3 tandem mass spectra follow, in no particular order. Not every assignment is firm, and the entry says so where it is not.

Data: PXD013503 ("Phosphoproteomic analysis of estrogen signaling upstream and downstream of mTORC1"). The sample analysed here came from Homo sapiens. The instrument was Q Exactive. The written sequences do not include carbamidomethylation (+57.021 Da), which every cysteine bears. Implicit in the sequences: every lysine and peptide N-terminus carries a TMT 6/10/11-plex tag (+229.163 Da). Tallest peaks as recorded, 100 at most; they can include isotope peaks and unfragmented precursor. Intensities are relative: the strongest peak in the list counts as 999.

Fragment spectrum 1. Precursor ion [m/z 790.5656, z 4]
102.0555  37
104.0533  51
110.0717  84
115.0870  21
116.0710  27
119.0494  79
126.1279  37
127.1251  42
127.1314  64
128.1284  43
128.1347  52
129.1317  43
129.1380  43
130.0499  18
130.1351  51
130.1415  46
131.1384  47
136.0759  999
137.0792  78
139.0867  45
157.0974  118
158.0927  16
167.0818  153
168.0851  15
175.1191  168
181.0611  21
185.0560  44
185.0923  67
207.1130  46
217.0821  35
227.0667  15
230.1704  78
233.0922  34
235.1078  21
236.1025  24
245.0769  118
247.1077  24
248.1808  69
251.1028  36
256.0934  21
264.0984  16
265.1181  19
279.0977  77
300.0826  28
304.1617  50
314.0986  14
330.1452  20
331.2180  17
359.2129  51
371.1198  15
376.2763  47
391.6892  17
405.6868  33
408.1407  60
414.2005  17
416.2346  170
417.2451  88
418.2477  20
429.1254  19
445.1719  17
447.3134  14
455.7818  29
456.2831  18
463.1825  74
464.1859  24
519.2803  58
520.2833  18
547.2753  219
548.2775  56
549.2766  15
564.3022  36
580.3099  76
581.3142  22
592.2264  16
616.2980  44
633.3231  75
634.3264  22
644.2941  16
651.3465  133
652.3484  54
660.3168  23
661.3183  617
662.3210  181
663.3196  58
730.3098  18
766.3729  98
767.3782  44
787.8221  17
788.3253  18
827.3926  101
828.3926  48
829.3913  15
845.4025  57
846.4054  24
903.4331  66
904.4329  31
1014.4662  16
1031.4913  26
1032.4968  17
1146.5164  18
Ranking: not identified

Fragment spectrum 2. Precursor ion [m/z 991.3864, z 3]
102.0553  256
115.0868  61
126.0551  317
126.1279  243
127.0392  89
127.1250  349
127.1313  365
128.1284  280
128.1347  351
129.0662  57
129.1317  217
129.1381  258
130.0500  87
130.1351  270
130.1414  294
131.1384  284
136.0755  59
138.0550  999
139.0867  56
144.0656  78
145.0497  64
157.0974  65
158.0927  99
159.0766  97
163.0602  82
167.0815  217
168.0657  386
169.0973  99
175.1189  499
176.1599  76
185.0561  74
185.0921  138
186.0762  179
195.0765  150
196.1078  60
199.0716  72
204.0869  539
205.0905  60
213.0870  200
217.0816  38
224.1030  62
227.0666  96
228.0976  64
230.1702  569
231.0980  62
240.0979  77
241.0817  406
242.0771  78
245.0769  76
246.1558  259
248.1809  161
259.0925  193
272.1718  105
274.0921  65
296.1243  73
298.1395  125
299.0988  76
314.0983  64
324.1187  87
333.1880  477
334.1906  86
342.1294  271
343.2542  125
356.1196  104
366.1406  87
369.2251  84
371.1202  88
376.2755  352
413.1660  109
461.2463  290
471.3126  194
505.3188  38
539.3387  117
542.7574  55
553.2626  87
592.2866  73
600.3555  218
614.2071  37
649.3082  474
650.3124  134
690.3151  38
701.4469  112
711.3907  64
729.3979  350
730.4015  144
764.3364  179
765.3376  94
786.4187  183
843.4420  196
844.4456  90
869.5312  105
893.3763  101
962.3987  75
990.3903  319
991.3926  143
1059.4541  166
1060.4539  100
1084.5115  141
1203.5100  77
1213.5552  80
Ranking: none found

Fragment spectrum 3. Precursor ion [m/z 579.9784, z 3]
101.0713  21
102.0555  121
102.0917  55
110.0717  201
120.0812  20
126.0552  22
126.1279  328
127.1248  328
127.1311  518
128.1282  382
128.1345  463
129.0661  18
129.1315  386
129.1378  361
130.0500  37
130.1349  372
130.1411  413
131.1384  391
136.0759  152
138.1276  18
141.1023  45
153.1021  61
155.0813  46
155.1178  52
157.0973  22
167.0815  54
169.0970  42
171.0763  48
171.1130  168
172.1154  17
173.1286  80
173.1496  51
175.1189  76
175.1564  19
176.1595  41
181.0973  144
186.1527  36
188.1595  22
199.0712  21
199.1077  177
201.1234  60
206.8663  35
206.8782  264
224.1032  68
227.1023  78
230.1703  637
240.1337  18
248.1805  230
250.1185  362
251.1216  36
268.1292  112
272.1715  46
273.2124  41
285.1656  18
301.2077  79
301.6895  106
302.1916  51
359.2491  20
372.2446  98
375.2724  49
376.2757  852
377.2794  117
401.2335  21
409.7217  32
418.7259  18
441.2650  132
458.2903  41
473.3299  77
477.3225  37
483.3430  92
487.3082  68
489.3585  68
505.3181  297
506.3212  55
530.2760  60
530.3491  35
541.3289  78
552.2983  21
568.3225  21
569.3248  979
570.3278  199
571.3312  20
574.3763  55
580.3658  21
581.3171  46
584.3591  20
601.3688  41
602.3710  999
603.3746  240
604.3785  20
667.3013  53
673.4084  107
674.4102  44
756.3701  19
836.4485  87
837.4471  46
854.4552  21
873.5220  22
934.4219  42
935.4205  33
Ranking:
#1 AAS[Phospho]QPTSLAPEK, very high, 99%
Molecular formula: C67[13C]8H127N16[15N]2O26P; Mass error: +1.0 ppm; Intensity explained: 76%; Protein match: Membrane-bound acylglycerophosphatidylinositol O-acyltransferase MBOAT7 (MBOAT7, Q96N66)
Peaks accounted for: 602.3710 is y(3) | 569.3248 is b(4)-H3PO4 | 376.2757 is y(1) | 230.1703 is cleaved tag | 127.1311 is tag reporter | 128.1345 is tag reporter | 130.1411 is tag reporter | 131.1384 is tag reporter | 129.1315 is tag reporter | 128.1282 is tag reporter | 130.1349 is tag reporter | 129.1378 is tag reporter | 126.1279 is tag reporter | 127.1248 is tag reporter | 505.3181 is y(2) | 603.3746 is y(3) isotope | 570.3278 is b(4)-H3PO4 isotope | 199.1077 is internal PT | 171.1130 is internal PT-CO | 181.0973 is internal PT-H2O | 441.2650 is b(3)-H3PO4 | 102.0555 is imm E | 377.2794 is y(1) isotope | 673.4084 is y(4) | 301.6895 is y(3)^2+ | 372.2446 is b(2) | 173.1286 is internal SL-CO | 301.2077 is b(1) | 227.1023 is internal PE | 487.3082 is y(2)-H2O | 201.1234 is internal SL | 506.3212 is y(2) isotope | 667.3013 is b(4) | 302.1916 is y(3)^2+ isotope | 141.1023 is internal AP-CO | 674.4102 is y(4) isotope | 169.0970 is internal AP | 934.4219 is b(7)-H2O | 273.2124 is a(1) | 935.4205 is b(7)-H2O isotope | 873.5220 is y(6) | 854.4552 is b(7)-H3PO4 | 101.0713 is imm Q | 359.2491 is y(1)-NH3 | 604.3785 is y(3) 2nd isotope | 571.3312 is b(4)-H3PO4 2nd isotope | 584.3591 is y(3)-H2O | 172.1154 is internal PT-CO isotope